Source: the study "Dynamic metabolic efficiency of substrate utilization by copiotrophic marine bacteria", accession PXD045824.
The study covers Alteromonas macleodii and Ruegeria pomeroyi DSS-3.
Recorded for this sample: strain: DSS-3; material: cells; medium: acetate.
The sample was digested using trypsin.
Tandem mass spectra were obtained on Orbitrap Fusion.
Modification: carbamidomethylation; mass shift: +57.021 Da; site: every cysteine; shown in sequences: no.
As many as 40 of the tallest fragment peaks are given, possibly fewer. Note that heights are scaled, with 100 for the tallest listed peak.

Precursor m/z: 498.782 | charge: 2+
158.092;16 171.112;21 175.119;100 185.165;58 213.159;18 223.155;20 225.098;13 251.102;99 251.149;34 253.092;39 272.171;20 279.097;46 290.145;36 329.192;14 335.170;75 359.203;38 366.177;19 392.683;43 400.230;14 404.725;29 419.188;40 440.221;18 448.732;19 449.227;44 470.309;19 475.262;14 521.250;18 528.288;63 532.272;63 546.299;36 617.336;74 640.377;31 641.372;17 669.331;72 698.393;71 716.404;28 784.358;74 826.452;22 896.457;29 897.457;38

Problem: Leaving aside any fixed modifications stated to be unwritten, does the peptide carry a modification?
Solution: No, none.

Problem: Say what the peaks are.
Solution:
| m/z | ion |
|---|---|
| 175.119 | y1 +R |
| 272.171 | y2 +P |
| 329.192 | y3 +G |
| 400.230 | y4 +A |
| 528.288 | y6 +GA |
| 641.372 | y7 +L |
| 698.393 | y8 +G |
| 826.452 | y9 +Q |
| 171.112 | b2 +VA |
| 158.092 | y1-NH3 |

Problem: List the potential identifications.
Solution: VAQGLGAAGPR
Estimated confidence: secure, 99%
Probable co-eluting peptide: VLDHIEDR [z=2] - b2 213.159, y2 290.145, y3 419.188, y4 532.272, y5 669.331, y6 784.358